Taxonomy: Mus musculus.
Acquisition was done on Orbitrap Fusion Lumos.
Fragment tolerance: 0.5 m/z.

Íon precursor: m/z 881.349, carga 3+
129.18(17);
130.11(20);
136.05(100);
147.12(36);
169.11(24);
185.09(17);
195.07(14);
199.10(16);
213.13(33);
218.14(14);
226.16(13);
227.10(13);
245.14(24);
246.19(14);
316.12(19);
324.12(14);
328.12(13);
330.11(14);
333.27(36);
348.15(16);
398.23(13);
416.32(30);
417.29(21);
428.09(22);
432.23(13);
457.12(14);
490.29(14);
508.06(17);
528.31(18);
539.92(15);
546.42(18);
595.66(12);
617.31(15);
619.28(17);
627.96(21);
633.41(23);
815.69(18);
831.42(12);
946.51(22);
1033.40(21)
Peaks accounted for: no ion series assigned
ID: unknown
Precursor neutral mass: 2641.025 Da